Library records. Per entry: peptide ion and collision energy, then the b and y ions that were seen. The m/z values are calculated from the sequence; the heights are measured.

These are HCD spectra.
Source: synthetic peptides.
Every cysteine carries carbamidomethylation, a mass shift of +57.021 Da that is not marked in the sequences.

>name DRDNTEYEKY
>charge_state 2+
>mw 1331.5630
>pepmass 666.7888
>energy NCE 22
# M/Z;Abund;assignment
182.081;12;y1
272.135;3;b2
310.176;39;y2
387.162;6;b3
439.219;8;y3
447.683;3;b7++
501.205;2;b4
512.204;4;b8++
576.252;22;b9++
602.282;14;y4
609.275;49;y9++
731.295;33;b6
894.359;35;b7
946.415;5;y7
1023.401;100;b8
1151.496;9;b9

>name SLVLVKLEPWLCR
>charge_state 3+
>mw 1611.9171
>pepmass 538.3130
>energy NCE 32
# M/Z;Abund;assignment
175.119;18;y1
201.123;87;b2
300.192;20;b3
335.150;13;y2
366.187;28;y5++
448.234;29;y3
551.297;41;y8++
600.832;27;y9++
634.313;19;y4
657.374;27;y10++
706.908;46;y11++
731.366;100;y5
860.408;48;y6
882.566;4;b8
973.492;54;y7
1101.587;21;y8
1200.656;6;y9

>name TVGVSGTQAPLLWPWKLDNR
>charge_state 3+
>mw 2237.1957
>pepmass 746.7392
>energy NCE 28
# M/Z;Abund;assignment
175.119;4;y1
201.123;51;b2
258.145;50;b3
289.162;27;y2
357.213;13;b4
404.189;3;y3
444.245;3;b5
464.754;9;y7++
517.273;4;y4
557.793;5;y8++
602.314;2;b7
645.368;2;y5
719.404;34;y11++
730.373;7;b8
754.922;21;y12++
818.952;11;y13++
869.475;35;y14++
897.986;37;y15++
928.500;42;y7
941.502;100;y16++
991.036;8;y17++
1011.547;8;b11
1019.547;95;y18++
1114.579;13;y8
1227.663;4;y9
1437.800;20;y11
1508.837;3;y12

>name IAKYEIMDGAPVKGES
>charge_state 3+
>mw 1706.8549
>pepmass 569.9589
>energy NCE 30
# M/Z;Abund;assignment
106.050;7;y1
185.128;7;b2
308.669;76;y6++
313.223;2;b3
344.187;3;y7++
359.710;2;b6++
420.209;28;y4
425.231;1;b7++
476.287;3;b4
482.744;5;b8++
519.277;9;y5
605.329;14;b5
616.330;100;y6
687.367;6;y7
718.413;21;b6
744.389;14;y8
762.374;3;y14++
797.893;3;y15++
801.913;1;b15++
849.454;4;b7
859.416;14;y9
964.481;2;b8
990.456;2;y10
1021.502;7;b9
1092.539;3;b10

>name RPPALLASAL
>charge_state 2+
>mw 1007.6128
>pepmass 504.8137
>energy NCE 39
# M/Z;Abund;assignment
132.102;47;y1
203.139;28;y2
268.171;2;b5++
290.171;3;y3
324.713;16;b6++
360.232;5;b7++
403.748;3;b8++
422.251;18;b4
535.335;100;b5
648.419;60;b6
719.456;36;b7
806.488;34;b8
877.525;16;b9

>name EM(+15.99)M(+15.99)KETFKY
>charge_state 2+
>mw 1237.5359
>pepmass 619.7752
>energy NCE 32
# M/Z;Abund;assignment
182.081;46;y1
277.085;26;b2
310.176;100;y2
391.657;4;b6++
424.121;7;b3
457.245;19;y3
481.736;9;y7++
529.238;29;b8++
555.254;14;y8++
558.292;21;y4
681.258;17;b5
687.335;21;y5
782.306;20;b6
815.430;27;y6
929.374;17;b7
962.465;27;y7

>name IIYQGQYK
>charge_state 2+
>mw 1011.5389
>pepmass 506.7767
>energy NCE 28
# M/Z;Abund;assignment
147.113;7;y1
227.175;17;b2
310.176;3;y2
393.693;6;y6++
438.235;2;y3
450.235;2;y7++
495.256;16;y4
623.315;11;y5
786.378;100;y6
899.462;18;y7

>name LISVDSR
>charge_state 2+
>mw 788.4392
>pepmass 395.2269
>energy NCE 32
# M/Z;Abund;assignment
175.119;7;y1
227.175;8;b2
262.151;85;y2
377.178;7;y3
476.246;5;y4
563.278;100;y5
676.362;14;y6

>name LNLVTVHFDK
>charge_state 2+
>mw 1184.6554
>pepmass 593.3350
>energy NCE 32
# M/Z;Abund;assignment
147.113;11;y1
228.134;100;b2
262.140;4;y2
341.218;31;b3
409.208;12;y3
423.229;5;y7++
479.771;4;y8++
536.793;10;y9++
546.267;35;y4
645.336;13;y5
746.383;69;y6
845.452;59;y7
958.536;38;y8
1072.579;14;y9

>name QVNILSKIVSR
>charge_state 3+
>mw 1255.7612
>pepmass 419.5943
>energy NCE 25
# M/Z;Abund;assignment
175.119;6;y1
228.134;11;b2
237.655;5;y4++
262.151;17;y2
301.703;15;y5++
342.177;1;b3
345.219;36;y6++
361.219;48;y3
401.761;100;y7++
455.261;3;b4
458.303;29;y8++
474.303;50;y4
515.324;78;y9++
564.859;16;y10++
568.345;1;b5
602.398;11;y5
689.430;29;y6
802.515;15;y7

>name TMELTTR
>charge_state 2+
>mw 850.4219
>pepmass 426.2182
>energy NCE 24
# M/Z;Abund;assignment
175.119;2;y1
233.095;23;b2
276.167;2;y2
362.138;7;b3
375.694;5;y6++
377.214;12;y3
490.298;25;y4
619.341;100;y5
750.381;7;y6